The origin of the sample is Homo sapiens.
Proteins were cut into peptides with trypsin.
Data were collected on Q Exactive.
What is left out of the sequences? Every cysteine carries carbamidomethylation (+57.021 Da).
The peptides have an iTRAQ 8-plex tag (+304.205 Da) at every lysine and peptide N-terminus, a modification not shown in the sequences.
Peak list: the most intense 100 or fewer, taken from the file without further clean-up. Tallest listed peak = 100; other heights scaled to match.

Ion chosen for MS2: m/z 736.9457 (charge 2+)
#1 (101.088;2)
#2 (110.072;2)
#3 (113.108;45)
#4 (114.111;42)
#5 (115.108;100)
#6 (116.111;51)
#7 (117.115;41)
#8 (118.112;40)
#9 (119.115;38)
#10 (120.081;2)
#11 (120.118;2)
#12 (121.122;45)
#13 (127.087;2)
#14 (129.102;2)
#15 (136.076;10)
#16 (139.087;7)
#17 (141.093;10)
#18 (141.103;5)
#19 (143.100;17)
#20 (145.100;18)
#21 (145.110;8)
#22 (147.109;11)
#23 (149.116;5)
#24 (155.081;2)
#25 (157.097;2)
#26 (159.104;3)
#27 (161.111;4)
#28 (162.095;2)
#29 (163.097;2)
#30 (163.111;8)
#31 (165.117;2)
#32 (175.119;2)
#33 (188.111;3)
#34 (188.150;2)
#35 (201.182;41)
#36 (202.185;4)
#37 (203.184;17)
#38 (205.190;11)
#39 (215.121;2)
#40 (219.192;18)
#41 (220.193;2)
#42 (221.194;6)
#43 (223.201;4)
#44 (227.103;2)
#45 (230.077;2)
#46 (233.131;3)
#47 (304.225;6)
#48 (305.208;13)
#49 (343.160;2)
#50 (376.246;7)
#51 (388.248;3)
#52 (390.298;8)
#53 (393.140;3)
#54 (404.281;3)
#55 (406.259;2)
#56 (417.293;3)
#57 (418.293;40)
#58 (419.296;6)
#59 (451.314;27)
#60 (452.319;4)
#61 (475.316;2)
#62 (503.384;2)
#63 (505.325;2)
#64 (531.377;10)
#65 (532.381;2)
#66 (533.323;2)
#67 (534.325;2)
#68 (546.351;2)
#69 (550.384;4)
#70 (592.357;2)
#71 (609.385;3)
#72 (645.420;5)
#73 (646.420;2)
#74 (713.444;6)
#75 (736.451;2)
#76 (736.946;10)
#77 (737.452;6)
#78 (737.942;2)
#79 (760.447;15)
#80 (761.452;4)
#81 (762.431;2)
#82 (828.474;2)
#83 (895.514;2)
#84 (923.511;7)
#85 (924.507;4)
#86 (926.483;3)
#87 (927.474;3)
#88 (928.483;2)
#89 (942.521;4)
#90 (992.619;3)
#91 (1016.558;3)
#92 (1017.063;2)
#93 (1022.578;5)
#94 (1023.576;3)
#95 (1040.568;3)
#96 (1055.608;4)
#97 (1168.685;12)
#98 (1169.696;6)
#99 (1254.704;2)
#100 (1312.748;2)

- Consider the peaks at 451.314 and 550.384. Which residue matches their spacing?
  The distance between the peaks is 99.070, which fits the residue mass of valine (V), 99.068.

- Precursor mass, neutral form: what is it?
  1471.877 Da, the result of (m/z minus 1.00728) times 2.

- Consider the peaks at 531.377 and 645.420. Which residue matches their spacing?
  The gap equals 114.043 and corresponds to asparagine (N), which has a residue mass of 114.043.

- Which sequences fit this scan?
  * LINDYVK 99%

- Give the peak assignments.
  113.108 (reporter), 114.111 (reporter), 115.108 (reporter), 116.111 (reporter), 117.115 (reporter), 118.112 (reporter), 119.115 (reporter), 120.118 (reporter), 121.122 (reporter), 136.076 (immonium Y), 305.208 (whole tag), 343.160 (int(IND)), 390.298 (a1), 393.140 (int(NDY)), 418.293 (b1), 419.296 (b1+i), 451.314 (y1), 452.319 (y1+i), 503.384 (a2), 531.377 (b2), 532.381 (b2+i), 550.384 (y2), 645.420 (b3), 646.420 (b3+i), 713.444 (y3), 736.946 (precursor^2), 737.452 (precursor^2+i), 760.447 (b4), 761.452 (b4+i), 828.474 (y4), 895.514 (a5), 923.511 (b5), 924.507 (b5+i), 942.521 (y5), 1022.578 (b6), 1023.576 (b6+i), 1055.608 (y6)

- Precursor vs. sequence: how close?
  The error is -6.2 ppm relative to the theoretical m/z of 736.9503.